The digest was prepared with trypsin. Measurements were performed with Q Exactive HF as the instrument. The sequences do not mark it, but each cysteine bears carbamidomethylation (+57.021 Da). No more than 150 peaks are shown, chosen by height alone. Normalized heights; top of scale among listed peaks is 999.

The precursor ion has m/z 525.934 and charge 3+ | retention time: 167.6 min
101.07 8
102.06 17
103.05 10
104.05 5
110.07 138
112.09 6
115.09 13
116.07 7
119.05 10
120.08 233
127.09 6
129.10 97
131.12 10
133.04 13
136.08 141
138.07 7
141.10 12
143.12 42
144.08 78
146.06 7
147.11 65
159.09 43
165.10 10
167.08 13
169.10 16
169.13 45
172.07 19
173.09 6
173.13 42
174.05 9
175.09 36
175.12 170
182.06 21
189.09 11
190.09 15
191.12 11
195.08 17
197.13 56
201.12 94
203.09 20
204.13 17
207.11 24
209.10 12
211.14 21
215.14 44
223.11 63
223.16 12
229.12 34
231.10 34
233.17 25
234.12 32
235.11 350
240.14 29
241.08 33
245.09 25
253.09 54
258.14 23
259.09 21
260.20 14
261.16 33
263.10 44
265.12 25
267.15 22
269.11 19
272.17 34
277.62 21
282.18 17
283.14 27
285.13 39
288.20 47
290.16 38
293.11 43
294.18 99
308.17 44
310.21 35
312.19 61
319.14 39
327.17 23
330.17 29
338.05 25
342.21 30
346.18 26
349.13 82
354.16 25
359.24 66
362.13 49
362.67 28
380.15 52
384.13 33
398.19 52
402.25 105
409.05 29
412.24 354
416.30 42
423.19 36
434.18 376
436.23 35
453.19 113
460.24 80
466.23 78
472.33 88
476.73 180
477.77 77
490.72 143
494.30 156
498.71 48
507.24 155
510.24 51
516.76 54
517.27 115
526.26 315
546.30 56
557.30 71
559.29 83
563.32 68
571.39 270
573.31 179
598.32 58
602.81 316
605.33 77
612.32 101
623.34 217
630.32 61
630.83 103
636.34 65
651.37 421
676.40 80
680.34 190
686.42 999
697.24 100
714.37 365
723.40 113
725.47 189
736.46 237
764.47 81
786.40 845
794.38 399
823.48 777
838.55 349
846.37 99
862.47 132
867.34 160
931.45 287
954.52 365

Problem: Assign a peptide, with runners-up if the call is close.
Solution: EELSYMHDVLALR
Posterior probability: 0.99

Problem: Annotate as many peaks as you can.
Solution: y1 (175.12) | y2 (288.20) | y3 (359.24) | y4 (472.33) | y5 (571.39) | y6 (686.42) | y7 (823.48) | y7²⁺ (412.24) | y8 (954.52) | y8²⁺ (477.77) | y10²⁺ (602.81) | b2 (259.09) | y3-NH3 (342.21) | b2-H2O (241.08) | a1 (102.06) | a2 (231.10) | internal ELS (330.17) | internal MHD (384.13) | M immonium (104.05) | H immonium (110.07) | R-NH3 immonium (112.09) | Y immonium (136.08)

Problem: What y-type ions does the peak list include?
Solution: y1, y2, y3, y4, y5, y6, y7, y8 and y10.

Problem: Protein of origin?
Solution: AMP deaminase (BN1205_062920, V4ZET5, Toxoplasma gondii), residues 800 to 812.

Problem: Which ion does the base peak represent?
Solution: Ion: y6. m/z: 686.42. Corresponds to the last 6 residues (DVLALR), charge 1+.